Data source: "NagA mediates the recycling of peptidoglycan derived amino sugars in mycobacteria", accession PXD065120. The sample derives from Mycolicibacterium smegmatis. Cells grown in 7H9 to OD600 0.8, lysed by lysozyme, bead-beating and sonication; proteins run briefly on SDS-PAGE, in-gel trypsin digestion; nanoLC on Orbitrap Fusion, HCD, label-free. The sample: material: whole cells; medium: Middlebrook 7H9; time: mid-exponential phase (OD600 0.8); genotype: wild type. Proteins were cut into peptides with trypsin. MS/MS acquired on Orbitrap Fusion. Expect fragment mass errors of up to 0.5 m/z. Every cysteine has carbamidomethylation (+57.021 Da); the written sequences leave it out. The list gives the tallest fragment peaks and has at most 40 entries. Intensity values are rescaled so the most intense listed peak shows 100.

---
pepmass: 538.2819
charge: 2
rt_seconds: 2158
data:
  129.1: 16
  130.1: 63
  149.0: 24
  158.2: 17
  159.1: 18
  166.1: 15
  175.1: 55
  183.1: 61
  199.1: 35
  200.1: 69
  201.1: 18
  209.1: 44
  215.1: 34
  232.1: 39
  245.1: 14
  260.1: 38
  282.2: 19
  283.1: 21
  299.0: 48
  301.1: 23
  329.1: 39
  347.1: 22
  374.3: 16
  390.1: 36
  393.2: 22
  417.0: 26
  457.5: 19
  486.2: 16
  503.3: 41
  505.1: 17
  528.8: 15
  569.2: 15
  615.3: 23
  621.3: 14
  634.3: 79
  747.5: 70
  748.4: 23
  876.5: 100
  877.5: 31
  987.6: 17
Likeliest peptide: AQELMLTNR [confident, 99%]
Modified residues: none; Intensity explained: 53%; Cleavages seen: 6 of 8; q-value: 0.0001; Taxon: Mycolicibacterium smegmatis; Observed mass: 1074.549 Da; Residues whose order the peaks leave open: A1-Q2, T7-N8
Peaks accounted for: y1-NH3 = 158.2, y1 = 175.1, b2-NH3 = 183.1, b2 = 200.1, a3 = 301.1, b3 = 329.1, y6^2 = 374.3, y3 = 390.1, y4-NH3 = 486.2, y4 = 503.3, y5 = 634.3, y6 = 747.5, y6 iso1 = 748.4, y7 = 876.5, y7 iso1 = 877.5, y8-NH3 = 987.6